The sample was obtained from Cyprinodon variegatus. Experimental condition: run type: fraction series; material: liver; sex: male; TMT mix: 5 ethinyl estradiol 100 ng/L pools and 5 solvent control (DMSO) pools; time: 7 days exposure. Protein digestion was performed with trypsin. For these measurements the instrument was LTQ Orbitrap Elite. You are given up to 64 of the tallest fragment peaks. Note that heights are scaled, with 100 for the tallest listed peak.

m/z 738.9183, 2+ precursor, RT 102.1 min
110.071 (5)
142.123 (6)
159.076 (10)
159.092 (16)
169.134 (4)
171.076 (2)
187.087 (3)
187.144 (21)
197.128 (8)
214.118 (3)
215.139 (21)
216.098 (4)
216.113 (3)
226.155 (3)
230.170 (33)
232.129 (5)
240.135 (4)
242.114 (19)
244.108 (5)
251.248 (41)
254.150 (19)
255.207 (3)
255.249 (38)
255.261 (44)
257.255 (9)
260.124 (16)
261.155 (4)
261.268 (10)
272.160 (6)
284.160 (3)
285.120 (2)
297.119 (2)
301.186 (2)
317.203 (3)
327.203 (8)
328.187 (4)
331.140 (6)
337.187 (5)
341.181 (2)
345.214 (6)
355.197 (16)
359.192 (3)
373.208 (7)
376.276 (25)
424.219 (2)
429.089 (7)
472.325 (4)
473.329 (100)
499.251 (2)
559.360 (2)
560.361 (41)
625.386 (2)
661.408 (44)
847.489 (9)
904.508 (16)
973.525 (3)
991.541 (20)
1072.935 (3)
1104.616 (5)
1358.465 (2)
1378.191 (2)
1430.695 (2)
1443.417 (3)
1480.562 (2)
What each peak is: 159.076 (TG internal), 159.092 (imm W), 187.144 (a2), 197.128 (b2-H2O), 215.139 (b2), 216.113 (GW-CO internal), 230.170 (cleaved tag), 242.114 (TGT-H2O internal), 244.108 (GW internal), 254.150 (b3-H2O), 260.124 (TGT internal), 272.160 (b3), 331.140 (SGW internal), 345.214 (a4), 355.197 (b4-H2O), 359.192 (GTLS internal), 373.208 (b4), 376.276 (y1), 473.329 (y2), 560.361 (y3), 661.408 (y4), 847.489 (y5), 904.508 (y6), 973.525 (y7-H2O), 991.541 (y7), 1104.616 (y8)
Possible peptides:
* LTGTLSGWTSPK(tmt) (confidence 0.99)
Modifications: a TMT 6/10/11-plex tag on K12 | Molecular formula: C64[13C]4H110N15[15N]O20 | Theoretical neutral mass: 1475.8187 Da | Mass error: +2.3 ppm | Matched intensity: 65% | Cleavages seen: 10 of 11 | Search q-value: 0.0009 | Observed mass: 1475.822 Da | Residues the ladder does not order: L1-T2